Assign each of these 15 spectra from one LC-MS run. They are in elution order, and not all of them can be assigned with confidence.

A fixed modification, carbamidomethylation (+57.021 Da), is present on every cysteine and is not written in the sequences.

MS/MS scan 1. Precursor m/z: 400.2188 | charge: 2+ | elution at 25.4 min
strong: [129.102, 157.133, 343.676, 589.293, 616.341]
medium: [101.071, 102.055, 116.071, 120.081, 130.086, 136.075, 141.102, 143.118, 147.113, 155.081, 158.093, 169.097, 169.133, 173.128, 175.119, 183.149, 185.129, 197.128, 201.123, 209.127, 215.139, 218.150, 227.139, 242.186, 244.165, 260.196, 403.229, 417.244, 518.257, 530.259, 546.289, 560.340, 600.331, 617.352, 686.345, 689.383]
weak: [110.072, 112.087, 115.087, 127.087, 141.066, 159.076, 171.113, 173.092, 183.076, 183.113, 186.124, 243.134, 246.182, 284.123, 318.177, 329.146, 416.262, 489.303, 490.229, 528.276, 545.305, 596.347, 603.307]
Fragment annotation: 175.119 y1 +R, 403.229 y3 +VE, 518.257 y4 +D, 589.293 y5 +A, 686.345 y6 +P, 343.676 y6 2+, 158.093 y1-NH3, 183.149 a2, 284.123 int PAD, 102.055 imm E, 112.087 imm R-NH3
Top candidate: LPADVER, probable
Monoisotopic mass: 798.4236 Da
Precursor mass error: -0.6 ppm
From protein: Uncharacterized protein (D9Q98_010144, A0A9D4YWD8)
Order not shown by the fragments: V5-E6

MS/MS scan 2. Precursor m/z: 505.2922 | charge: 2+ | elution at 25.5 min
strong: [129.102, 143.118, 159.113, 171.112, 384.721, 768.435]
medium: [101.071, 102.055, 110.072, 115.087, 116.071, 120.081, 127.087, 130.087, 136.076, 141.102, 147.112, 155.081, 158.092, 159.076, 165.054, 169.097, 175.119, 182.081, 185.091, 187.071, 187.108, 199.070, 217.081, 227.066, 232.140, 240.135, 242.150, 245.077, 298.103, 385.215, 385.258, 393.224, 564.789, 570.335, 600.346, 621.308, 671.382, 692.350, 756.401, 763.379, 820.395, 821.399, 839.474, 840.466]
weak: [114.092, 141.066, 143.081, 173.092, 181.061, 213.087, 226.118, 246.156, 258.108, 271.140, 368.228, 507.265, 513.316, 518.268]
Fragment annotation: 175.119 y1 +R, 385.258 y3 +PI, 513.316 y4 +Q, 600.346 y5 +S, 671.382 y6 +A, 768.435 y7 +P, 384.721 y7 2+, 839.474 y8 +A, 171.112 b2 +AV, 242.150 b3 +A, 158.092 y1-NH3, 368.228 y3-NH3, 143.118 a2, 240.135 int APA, 101.071 imm Q
Top candidate: AVAPASQPIR, confident
Monoisotopic mass: 1008.5716 Da
Precursor mass error: -1.8 ppm
From protein: Uncharacterized protein (D9Q98_006340, A0A9D4YV82)
Order not shown by the fragments: A1-V2, P8-I9
Probably co-isolated: EDAANNFAR, charge 2, m/z 504.23; its peaks: 245.077 b2, 246.156 y2, 393.224 y3, 507.265 y4, 621.308 y5, 692.350 y6, 763.379 y7

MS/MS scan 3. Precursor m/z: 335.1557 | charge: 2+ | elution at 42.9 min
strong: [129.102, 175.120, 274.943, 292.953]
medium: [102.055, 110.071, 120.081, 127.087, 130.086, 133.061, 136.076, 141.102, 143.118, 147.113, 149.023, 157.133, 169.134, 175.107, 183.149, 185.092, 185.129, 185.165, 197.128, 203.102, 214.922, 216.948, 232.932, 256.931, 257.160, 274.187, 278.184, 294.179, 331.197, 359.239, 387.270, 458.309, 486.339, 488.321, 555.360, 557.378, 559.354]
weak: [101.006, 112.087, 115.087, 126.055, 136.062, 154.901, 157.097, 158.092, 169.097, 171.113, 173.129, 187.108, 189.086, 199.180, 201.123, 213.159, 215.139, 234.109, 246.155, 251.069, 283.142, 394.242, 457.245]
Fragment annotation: none
Top candidate: no reliable match

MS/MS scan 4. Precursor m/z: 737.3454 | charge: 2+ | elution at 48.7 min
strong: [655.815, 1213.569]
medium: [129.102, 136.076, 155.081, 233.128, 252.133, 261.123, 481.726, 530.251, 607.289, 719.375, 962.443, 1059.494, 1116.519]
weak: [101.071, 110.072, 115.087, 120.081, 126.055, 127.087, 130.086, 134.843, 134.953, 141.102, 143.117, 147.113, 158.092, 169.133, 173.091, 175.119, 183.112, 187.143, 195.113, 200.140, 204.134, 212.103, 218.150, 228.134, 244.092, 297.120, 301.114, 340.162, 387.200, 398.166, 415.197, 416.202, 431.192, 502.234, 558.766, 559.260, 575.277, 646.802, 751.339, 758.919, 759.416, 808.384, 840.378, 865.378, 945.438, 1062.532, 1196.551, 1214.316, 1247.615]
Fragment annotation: 175.119 y1 +R, 962.443 y12, 481.726 y12 2+, 1059.494 y13 +P, 530.251 y13 2+, 1116.519 y14 +G, 558.766 y14 2+, 1213.569 y15 +P, 607.289 y15 2+, 655.815 y16 2+ +P, 261.123 b2 +YP, 415.197 b4 +PG, 158.092 y1-NH3, 1196.551 y15-NH3, 340.162 b3-H2O, 233.128 a2, 387.200 a4, 127.087 int PG-CO, 155.081 int PG, 195.113 int PP, 212.103 int PGG, 252.133 int PPG, 120.081 imm F, 136.076 imm Y
Top candidate: YPPGPPGGGGGGSFGGR, confident
Monoisotopic mass: 1472.6797 Da
Precursor mass error: -2.3 ppm
From protein: Uncharacterized protein (D9Q98_006048, A0A9D4TWV1)
Order not shown by the fragments: P6-G16

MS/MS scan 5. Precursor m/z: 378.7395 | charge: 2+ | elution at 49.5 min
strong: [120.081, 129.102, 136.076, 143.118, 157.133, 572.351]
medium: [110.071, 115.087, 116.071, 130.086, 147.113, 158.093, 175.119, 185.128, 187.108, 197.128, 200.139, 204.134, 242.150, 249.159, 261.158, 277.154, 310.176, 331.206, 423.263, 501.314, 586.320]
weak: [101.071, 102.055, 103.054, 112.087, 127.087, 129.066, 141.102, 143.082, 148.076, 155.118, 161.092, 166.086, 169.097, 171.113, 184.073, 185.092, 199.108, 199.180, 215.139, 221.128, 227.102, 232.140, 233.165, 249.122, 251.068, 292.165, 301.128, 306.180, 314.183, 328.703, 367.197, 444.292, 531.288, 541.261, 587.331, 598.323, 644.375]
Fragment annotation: 175.119 y1 +R, 232.140 y2 +G, 331.206 y3 +V, 444.292 y4 +L, 501.314 y5 +G, 572.351 y6 +A, 185.128 b2 +AL, 158.093 y1-NH3, 314.183 y3-NH3, 157.133 a2, 242.150 int LAG, 112.087 imm R-NH3
Top candidate: ALAGLVGR, probable
Monoisotopic mass: 755.4654 Da
Precursor mass error: -1.2 ppm
From protein: 6-phosphogluconolactonase (D9Q98_002263, A0A9D4TVY2)
Order not shown by the fragments: A1-L2

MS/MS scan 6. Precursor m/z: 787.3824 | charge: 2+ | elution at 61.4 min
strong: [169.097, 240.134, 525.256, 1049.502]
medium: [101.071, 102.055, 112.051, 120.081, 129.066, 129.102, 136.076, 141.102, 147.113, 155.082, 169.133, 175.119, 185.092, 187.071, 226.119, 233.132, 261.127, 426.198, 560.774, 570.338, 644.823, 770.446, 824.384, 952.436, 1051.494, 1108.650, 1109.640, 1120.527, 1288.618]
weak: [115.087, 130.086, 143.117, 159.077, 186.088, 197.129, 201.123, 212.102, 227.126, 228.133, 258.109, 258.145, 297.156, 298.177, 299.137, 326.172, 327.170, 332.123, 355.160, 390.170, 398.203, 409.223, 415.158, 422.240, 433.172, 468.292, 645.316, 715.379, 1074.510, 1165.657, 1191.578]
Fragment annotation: 175.119 y1 +R, 824.384 y7, 952.436 y9 +GA, 1049.502 y10 +P, 525.256 y10 2+, 1120.527 y11 +A, 560.774 y11 2+, 1191.578 y12 +A, 1288.618 y13 +P, 644.823 y13 2+, 187.071 b2 +DA, 159.077 a2, 258.145 a3, 226.119 int APG, 240.134 int PAA, 297.156 int AAPG, 101.071 imm Q, 102.055 imm E, 120.081 imm F
Top candidate: DAVPAAPGASQSEFAR, probable
Monoisotopic mass: 1572.7532 Da
Precursor mass error: -1.9 ppm
From protein: t-SNARE coiled-coil homology domain-containing protein (D9Q98_006286, A0A9D4TXD4)
Order not shown by the fragments: D1-A2, G8-A9, S10-A15

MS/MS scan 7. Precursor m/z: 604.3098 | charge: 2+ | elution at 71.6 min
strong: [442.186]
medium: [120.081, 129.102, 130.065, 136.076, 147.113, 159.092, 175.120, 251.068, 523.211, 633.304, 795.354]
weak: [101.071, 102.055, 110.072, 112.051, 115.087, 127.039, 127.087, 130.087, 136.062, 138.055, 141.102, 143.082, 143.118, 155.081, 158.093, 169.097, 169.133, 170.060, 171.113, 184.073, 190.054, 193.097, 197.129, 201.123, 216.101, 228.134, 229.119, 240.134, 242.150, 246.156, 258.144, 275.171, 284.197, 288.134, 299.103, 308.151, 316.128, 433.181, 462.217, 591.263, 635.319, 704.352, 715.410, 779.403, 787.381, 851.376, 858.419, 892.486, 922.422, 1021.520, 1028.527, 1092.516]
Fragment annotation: 147.113 y1 +K, 275.171 y2 +Q, 779.403 y7, 892.486 y8 +L, 1021.520 y9 +E, 316.128 b2 +WE, 129.102 y1-H2O, 130.087 y1-NH3, 258.144 y2-NH3, 288.134 a2, 101.071 imm Q, 102.055 imm E, 136.076 imm Y, 159.092 imm W
Top candidate: WELYNAGVQK, probable
Monoisotopic mass: 1206.6033 Da
Precursor mass error: +1.4 ppm
From protein: NADH dehydrogenase [ubiquinone] 1 beta subcomplex subunit 10 (D9Q98_002156, A0A9D4TVU3)
Order not shown by the fragments: Y4-V8
Probably co-isolated: IGLAM[+15.9949]IEDAEK, charge 2, m/z 603.31; its peaks: 171.113 b2, 284.197 b3, 462.217 y4, 591.263 y5, 851.376 y7, 922.422 y8, 1092.516 y10

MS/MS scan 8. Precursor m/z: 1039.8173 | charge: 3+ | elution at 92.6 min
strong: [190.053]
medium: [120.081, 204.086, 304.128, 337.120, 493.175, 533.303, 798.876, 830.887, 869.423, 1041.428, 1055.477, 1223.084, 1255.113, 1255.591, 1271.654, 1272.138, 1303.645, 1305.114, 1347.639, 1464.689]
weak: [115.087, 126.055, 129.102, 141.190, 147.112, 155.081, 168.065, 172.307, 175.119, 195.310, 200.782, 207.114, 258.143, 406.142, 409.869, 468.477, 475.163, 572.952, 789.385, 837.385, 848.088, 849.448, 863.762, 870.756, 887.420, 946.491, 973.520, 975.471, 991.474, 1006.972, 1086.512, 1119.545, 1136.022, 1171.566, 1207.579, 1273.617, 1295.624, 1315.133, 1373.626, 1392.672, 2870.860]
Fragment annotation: none
Top candidate: unknown

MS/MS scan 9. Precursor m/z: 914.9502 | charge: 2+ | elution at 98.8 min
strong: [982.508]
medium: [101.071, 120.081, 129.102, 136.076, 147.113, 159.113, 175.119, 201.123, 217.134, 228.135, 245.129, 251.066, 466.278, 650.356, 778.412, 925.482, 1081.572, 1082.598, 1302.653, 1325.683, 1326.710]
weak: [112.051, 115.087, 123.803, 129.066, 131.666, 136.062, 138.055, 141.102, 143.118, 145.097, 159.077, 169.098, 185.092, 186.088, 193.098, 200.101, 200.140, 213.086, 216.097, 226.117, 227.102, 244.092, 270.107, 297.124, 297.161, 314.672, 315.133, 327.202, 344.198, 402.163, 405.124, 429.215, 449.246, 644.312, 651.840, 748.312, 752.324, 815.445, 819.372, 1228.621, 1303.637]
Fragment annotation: 175.119 y1 +R, 466.278 y4 +PPP, 650.356 y6 +PS, 778.412 y8 +GA, 925.482 y9 +F, 982.508 y10 +G, 1081.572 y11 +V, 1228.621 y12 +F, 1325.683 y13 +P, 748.312 b7, 449.246 y4-NH3, 169.098 b2-H2O, 159.113 a2, 226.117 int GAP, 344.198 int PFV, 405.124 int SSDD, 120.081 imm F
Top candidate: VSSDDPFVGFGAPSPPPR, probable
Monoisotopic mass: 1827.8792 Da
Precursor mass error: +3.7 ppm
From protein: ENTH domain-containing protein (D9Q98_003777, A0A9D4TQS4)
Order not shown by the fragments: V1-D5, G11-A12, P13-S14

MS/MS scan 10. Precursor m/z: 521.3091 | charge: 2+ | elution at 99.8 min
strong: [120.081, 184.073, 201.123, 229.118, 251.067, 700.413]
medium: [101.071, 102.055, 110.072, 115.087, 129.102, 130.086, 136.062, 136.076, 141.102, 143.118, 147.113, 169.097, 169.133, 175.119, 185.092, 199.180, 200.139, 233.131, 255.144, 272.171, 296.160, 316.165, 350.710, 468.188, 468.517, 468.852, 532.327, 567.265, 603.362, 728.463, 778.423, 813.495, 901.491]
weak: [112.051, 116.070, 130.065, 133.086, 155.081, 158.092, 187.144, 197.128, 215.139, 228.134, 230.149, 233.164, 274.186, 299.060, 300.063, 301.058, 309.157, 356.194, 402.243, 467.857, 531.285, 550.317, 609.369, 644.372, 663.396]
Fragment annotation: 175.119 y1 +R, 272.171 y2 +P, 532.327 y4 +FI, 603.362 y5 +A, 700.413 y6 +P, 350.710 y6 2+, 813.495 y7 +I, 229.118 b2 +VE, 158.092 y1-NH3, 255.144 y2-NH3, 201.123 a2, 316.165 int PAF, 102.055 imm E, 120.081 imm F
Top candidate: VEIPAFIPR, probable
Monoisotopic mass: 1040.6019 Da
Precursor mass error: +1.7 ppm
From protein: Uncharacterized protein (D9Q98_006453, A0A9D4YV89)
Order not shown by the fragments: V1-E2, F6-I7

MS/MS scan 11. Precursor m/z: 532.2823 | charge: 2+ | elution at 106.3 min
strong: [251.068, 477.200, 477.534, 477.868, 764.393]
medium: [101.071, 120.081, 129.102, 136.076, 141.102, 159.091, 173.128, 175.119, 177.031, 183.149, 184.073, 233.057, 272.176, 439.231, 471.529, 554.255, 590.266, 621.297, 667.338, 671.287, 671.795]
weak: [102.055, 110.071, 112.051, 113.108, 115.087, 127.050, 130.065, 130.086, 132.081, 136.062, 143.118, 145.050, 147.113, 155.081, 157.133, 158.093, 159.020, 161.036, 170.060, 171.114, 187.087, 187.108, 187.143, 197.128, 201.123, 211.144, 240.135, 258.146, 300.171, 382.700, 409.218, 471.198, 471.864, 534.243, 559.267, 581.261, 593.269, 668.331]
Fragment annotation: 175.119 y1 +R, 439.231 y3 +TY, 554.255 y4 +D, 667.338 y5 +L, 764.393 y6 +P, 382.700 y6 2+, 300.171 b2 +IW, 158.093 y1-NH3, 272.176 a2, 136.076 imm Y, 159.091 imm W
Top candidate: IWPLDTYR, likely

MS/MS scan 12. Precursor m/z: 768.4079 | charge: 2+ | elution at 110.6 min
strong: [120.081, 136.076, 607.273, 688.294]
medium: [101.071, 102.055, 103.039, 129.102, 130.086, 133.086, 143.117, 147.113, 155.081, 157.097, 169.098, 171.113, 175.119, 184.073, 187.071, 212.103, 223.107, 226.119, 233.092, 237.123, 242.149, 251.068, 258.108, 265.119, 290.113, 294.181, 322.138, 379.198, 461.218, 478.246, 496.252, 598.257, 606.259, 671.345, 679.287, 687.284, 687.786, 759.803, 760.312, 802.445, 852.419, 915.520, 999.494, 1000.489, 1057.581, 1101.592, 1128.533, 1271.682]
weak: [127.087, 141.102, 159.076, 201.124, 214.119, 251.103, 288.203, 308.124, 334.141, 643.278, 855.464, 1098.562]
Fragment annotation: 175.119 y1 +R, 288.203 y2 +L, 802.445 y7, 915.520 y8 +L, 1101.592 y10 +GE, 1271.682 y12 +GL, 265.119 b2 +TY, 322.138 b3 +G, 237.123 a2, 102.055 imm E, 136.076 imm Y
Top candidate: TYGLGELTNVAELR, probable
Monoisotopic mass: 1534.7991 Da
Precursor mass error: +1.4 ppm
From protein: Complex 1 LYR protein domain-containing protein (D9Q98_004620, A0A9D4TPZ5)
Order not shown by the fragments: T1-Y2, G5-E6, T8-E12

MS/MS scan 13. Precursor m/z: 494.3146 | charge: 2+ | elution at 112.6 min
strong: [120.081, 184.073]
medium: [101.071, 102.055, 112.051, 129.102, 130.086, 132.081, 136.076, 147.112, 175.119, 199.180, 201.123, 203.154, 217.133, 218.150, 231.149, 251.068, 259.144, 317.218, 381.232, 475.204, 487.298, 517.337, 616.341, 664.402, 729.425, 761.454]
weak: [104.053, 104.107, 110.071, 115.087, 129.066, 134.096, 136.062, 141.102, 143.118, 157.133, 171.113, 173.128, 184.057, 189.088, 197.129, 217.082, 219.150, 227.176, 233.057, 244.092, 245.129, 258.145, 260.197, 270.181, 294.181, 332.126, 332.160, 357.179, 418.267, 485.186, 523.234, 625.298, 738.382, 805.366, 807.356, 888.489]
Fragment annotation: 147.112 y1 +K, 260.197 y2 +L, 317.218 y3 +G, 517.337 y5 +SI, 664.402 y6 +F, 761.454 y7 +P, 381.232 y7 2+, 227.176 b2 +LL, 129.102 y1-H2O, 130.086 y1-NH3, 199.180 a2, 258.145 int SIG, 332.160 int PFS, 120.081 imm F
Top candidate: LLPFSIGLK, probable
Monoisotopic mass: 986.6165 Da
Precursor mass error: -1.8 ppm
From protein: Uncharacterized protein (D9Q98_002430, A0A9D4TWH7)
Order not shown by the fragments: S5-I6

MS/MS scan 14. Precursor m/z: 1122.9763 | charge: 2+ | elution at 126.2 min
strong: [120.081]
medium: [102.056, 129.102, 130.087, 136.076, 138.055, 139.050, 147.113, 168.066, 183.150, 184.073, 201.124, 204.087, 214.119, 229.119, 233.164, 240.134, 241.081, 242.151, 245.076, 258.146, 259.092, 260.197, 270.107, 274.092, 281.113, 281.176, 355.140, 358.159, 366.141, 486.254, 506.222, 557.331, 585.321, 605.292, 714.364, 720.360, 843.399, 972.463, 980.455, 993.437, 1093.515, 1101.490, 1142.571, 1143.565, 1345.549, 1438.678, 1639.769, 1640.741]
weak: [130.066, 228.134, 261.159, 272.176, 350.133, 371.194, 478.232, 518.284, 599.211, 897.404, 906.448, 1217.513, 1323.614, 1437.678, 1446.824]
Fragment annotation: none
Top candidate: unknown

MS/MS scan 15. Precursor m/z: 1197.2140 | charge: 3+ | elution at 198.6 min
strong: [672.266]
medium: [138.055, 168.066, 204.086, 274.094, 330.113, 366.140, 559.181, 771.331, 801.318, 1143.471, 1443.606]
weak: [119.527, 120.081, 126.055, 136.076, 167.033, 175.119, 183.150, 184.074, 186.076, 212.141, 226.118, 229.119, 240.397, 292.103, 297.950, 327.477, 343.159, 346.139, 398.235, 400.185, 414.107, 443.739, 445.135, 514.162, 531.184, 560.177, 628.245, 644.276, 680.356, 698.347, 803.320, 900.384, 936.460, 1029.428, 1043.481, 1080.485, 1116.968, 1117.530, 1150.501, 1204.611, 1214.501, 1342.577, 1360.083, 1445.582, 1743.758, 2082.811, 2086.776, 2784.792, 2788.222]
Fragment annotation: none
Top candidate: unknown

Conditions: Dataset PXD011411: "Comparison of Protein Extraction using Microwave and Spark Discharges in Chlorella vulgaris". Species sampled: Chlorella vulgaris. enzyme=trypsin. These are HCD spectra acquired on Q Exactive.